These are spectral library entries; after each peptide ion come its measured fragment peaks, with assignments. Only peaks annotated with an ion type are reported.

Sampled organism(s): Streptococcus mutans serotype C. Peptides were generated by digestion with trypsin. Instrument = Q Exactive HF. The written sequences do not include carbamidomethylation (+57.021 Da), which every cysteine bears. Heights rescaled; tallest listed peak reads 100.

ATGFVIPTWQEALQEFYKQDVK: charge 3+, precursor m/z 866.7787
199.108 29 int. PT
205.097 23 int. GF
212.103 56 b3-H2O
230.113 18 b3
246.180 60 y2
304.165 93 int. GFV
306.145 29 int. TGF
349.186 87 a4
377.179 32 b4
448.255 31 a5
458.238 30 b5-H2O
476.249 62 b5
489.269 20 y4
513.243 25 int. PTWQ
617.365 25 y5
713.325 30 int. PTWQEA
780.424 28 y6
927.478 25 y7
1005.494 100 y16^2
1056.523 28 y8
1184.595 26 y9
1297.673 54 y10
1368.692 66 y11
1497.747 63 y12
P(correct): 99%

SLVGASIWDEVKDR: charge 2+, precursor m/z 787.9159
159.076 8 int. AS
173.128 95 a2
175.119 25 y1
185.165 76 int. LV-CO
201.123 95 b2
213.160 29 int. LV
228.133 9 int. VGA
270.182 30 int. LVG
428.249 9 b5
646.350 28 y5
687.855 19 y12^2
761.382 41 y6
947.453 100 y7
1060.547 34 y8
1147.574 77 y9
1218.601 21 y10
1275.631 99 y11
1374.704 35 y12
P(correct): 99%